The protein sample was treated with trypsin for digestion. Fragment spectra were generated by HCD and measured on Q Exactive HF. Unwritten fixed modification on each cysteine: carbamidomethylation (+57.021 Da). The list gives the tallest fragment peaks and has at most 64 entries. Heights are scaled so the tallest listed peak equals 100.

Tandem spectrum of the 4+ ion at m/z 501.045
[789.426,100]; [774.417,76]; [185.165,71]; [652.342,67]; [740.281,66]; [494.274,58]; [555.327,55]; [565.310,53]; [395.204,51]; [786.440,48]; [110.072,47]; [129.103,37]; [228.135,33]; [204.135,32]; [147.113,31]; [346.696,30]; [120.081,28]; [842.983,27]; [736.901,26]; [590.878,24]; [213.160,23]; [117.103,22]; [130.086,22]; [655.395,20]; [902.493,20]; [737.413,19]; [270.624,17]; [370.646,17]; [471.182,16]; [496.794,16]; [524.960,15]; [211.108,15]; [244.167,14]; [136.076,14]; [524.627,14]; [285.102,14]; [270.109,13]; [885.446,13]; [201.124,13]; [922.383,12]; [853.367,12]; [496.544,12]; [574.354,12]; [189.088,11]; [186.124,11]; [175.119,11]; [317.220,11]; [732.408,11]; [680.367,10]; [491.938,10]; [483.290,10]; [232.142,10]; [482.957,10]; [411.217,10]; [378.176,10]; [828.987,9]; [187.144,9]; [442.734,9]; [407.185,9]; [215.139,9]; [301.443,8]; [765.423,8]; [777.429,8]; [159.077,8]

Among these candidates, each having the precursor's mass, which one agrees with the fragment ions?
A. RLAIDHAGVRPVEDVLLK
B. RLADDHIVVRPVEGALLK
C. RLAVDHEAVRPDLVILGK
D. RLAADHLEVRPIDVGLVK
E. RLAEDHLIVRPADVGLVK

Answer: C
b and y ions matched: 5 for A, 4 for B, 14 for C, 2 for D and 1 for E.

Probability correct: 0.99
Peak identities: y1 147.113 | y2 204.135 | y3 317.220 | y11²⁺ 590.878 | y12²⁺ 655.395 | y13³⁺ 482.957 | b5 555.327 | b6²⁺ 346.696 | b7²⁺ 411.217 | b12²⁺ 680.367 | b13²⁺ 736.901 | b14²⁺ 786.440 | b14³⁺ 524.627 | b15²⁺ 842.983 | y1-H2O 129.103 | y1-NH3 130.086 | y2-H2O 186.124 | b10-H2O²⁺ 565.310 | b14-H2O²⁺ 777.429 | p-H2O⁴⁺ 496.544 | p-NH3⁴⁺ 496.794 | H immonium 110.072 | y13³⁺ isotope 483.290 | b14³⁺ isotope 524.960